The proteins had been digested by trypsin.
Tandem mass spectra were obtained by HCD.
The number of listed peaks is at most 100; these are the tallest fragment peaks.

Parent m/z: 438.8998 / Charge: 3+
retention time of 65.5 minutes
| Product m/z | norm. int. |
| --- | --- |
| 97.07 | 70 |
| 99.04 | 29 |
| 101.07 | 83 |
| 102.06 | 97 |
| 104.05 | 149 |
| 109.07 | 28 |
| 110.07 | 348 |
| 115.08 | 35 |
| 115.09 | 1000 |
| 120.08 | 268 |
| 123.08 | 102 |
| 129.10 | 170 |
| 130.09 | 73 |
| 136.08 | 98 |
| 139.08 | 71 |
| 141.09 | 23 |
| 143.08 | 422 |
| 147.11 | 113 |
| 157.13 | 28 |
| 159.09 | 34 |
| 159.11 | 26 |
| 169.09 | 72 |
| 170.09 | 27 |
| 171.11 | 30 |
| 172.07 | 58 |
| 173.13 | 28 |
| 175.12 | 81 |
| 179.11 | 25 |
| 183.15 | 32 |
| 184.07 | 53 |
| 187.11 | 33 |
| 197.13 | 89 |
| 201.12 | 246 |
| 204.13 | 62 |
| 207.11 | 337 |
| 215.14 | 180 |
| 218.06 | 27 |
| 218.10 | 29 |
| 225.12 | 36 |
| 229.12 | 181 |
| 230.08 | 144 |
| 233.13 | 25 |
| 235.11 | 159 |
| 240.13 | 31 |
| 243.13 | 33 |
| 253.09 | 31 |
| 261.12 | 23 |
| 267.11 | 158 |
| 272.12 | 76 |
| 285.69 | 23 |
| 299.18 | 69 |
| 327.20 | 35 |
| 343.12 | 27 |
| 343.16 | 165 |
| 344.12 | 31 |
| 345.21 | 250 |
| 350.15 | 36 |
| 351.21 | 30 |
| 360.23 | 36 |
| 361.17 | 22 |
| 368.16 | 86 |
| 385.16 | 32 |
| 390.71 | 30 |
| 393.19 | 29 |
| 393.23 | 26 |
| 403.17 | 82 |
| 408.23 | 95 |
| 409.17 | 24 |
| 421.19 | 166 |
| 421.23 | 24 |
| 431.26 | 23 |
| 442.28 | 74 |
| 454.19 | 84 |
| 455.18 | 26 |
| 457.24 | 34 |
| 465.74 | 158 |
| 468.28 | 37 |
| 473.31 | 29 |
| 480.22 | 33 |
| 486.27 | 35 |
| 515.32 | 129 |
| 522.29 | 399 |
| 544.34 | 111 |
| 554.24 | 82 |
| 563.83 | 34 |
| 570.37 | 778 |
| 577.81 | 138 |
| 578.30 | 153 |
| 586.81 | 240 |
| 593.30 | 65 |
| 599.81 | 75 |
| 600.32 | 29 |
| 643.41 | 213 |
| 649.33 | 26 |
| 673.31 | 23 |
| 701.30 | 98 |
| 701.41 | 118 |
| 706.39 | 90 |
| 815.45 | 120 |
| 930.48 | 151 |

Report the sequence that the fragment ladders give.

Precursor record: m/z 438.8998 | charge 3+ | neutral mass 1313.678 Da.

Here is the y series, read from the C-terminus and starting from water plus a proton (19.018):
y1 147.11: +128.09 = K
y2 204.13: +57.02 = G
y3 360.23: +156.10 = R
y5 570.37: +210.14 = a mass that would fit L/I + P
y6 701.41: +131.04 = M
y7 815.45: +114.04 = N
y8 930.48: +115.03 = D
MH+ minus the last y ion: 384.20 = an unread stretch

The b series is read from the N-terminus and starts from a proton (1.007):
b 143.08: +142.07 = maybe A + A
b 272.12: +129.04 = E

Joining the ladders at b 272.12 and y 930.48: 113.09 = L/I

So far the sequence reads [142.07 Da]ELDNM[210.14 Da]RGK, with masses in place of the unread parts. Any L could be I.

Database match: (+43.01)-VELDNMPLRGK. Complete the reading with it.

(+43.01)-V accounts for the 142.07 gap (calc. 142.074).
PL accounts for the 210.14 gap (calc. 210.137).
Its calculated mass is 1313.676 Da, and the precursor gives 1313.678.

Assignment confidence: secure, 99%
Annotated peaks:
| m/z | ion |
|---|---|
| 147.11 | y1 |
| 204.13 | y2 |
| 360.23 | y3 |
| 570.37 | y5 |
| 285.69 | y5²⁺ |
| 701.41 | y6 |
| 351.21 | y6²⁺ |
| 815.45 | y7 |
| 408.23 | y7²⁺ |
| 930.48 | y8 |
| 465.74 | y8²⁺ |
| 522.29 | y9²⁺ |
| 586.81 | y10²⁺ |
| 143.08 | b1 |
| 272.12 | b2 |
| 129.10 | y1-H2O |
| 130.09 | y1-NH3 |
| 187.11 | y2-NH3 |
| 457.24 | y8-NH3²⁺ |
| 577.81 | y10-H2O²⁺ |
| 115.09 | a1 |
| 201.12 | int. LD-CO |
| 215.14 | int. EL-CO |
| 225.12 | int. EL-H2O |
| 229.12 | int. LD |
| 230.08 | int. DN |
| 243.13 | int. EL |
| 343.16 | int. LDN |
| 102.06 | immonium E |
| 104.05 | immonium M |
| 578.30 | y10-H2O²⁺ isotope |